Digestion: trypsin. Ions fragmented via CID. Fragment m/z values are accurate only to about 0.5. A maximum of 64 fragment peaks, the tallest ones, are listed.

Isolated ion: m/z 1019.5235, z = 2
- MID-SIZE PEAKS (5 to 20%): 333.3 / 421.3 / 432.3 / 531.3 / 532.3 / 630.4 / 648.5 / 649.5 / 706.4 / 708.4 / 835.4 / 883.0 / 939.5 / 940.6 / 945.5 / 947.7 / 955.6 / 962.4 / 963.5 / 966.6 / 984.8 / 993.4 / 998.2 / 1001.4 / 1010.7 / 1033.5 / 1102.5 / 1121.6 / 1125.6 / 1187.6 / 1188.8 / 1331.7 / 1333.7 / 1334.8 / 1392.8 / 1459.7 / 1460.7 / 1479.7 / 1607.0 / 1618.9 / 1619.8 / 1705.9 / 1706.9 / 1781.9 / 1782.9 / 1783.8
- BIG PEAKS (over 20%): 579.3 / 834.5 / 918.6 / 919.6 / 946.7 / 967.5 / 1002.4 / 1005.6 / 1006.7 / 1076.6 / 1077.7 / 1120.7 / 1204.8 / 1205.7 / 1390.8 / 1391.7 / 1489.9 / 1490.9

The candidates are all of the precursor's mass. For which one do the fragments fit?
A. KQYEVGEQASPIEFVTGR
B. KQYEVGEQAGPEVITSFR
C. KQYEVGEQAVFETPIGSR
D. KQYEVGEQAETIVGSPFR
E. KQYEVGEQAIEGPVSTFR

It is A, KQYEVGEQASPIEFVTGR. Matched b and y ions by option: 22 for A, 15 for B, 16 for C, 14 for D and 14 for E.

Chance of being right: 90%
Assignments: y(3) (333.3); y(4) (432.3); y(5) (579.3); y(6) (708.4); y(8) (918.6); y(9) (1005.6); y(10) (1076.6); y(11) (1204.8); y(12) (1333.7); y(13) (1390.8); y(14) (1489.9); y(15) (1618.9); y(16) (1781.9); y(17)++ (955.6); b(5) (648.5); b(7) (834.5); b(8) (962.4); b(9) (1033.5); b(10) (1120.7); b(13) (1459.7); b(14) (1607.0); b(15) (1705.9); y(11)-NH3 (1187.6); y(17)-H2O++ (946.7); b(4)-H2O (531.3); b(5)-H2O (630.4); b(8)-NH3 (945.5); b(10)-H2O (1102.5); precursor-H2O++ (1010.7); b(7) isotope (835.4); y(8) isotope (919.6); b(8) isotope (963.5); y(9) isotope (1006.7); y(10) isotope (1077.7); b(10) isotope (1121.6); y(11) isotope (1205.7); y(12) isotope (1334.8); y(13) isotope (1391.7); b(13) isotope (1460.7); y(14) isotope (1490.9); y(15) isotope (1619.8); y(16) isotope (1782.9)